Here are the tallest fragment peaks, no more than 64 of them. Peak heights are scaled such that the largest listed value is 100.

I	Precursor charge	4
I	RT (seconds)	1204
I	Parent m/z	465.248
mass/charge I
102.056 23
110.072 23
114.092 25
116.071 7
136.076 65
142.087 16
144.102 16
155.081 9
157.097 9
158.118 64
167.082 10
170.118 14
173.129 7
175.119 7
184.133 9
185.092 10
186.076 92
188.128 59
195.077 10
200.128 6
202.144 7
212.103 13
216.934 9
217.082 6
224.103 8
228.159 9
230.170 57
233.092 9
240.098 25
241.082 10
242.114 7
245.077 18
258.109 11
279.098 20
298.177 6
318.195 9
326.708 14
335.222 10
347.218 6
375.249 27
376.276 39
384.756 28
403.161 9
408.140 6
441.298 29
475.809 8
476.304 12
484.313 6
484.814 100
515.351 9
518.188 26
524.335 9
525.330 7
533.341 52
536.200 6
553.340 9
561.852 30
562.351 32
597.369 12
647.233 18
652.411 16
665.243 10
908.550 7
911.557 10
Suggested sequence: QEYDEAGPSIVHRK[TMT6plex]
Match confidence: very high
Share of listed intensity explained: 64%
Cleavages seen: 10 of 13
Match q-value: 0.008
Precursor neutral mass: 1856.963 Da
Fragment matches: y(6) 2+ (484.814) | Y immonium (136.076) | whole tag (230.170) | y(7) 2+ (533.341) | y(1) (376.276) | y(8) 2+ isotope (562.351) | y(8) 2+ (561.852) | y(5) 2+ (441.298) | y(4) 2+ (384.756) | b(4)-H2O (518.188) | b(2)-H2O (240.098) | E immonium (102.056) | H immonium (110.072) | int YD (279.098) | int DE (245.077) | b(5)-H2O (647.233) | y(3)-NH3 (652.411) | y(3)-NH3 2+ (326.708) | y(6)-NH3 2+ (476.304) | y(9) 2+ (597.369) | b(2) (258.109) | y(3) 2+ (335.222) | int PS-H2O (167.082) | b(2)-NH3 (241.082) | b(5) (665.243) | int PS (185.092) | int PS-CO (157.097) | y(7)-H2O 2+ (524.335) | y(2)-NH3 (515.351) | y(8)-NH3 2+ (553.340) | int GP (155.081) | b(3)-H2O (403.161) | int GPS-H2O (224.103) | y(6)-H2O 2+ (475.809) | int GPS (242.114) | b(4) (536.200) | int PSI (298.177) | int DE-CO (217.082) | int EYD (408.140)

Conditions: Sample species: Mus musculus. Conditions of this sample: strain: C57BL/6 background; material: tibialis anterior muscle; health: mixed: healthy and Duchenne muscular dystrophy models; time: 16 weeks of age; multiplexed genotypes: wild type, mdx, mdx52 (3 mice each); fraction: IEF fraction 67. Proteins were cut into peptides with trypsin. Spectra were acquired by HCD fragmentation; the instrument was Q Exactive.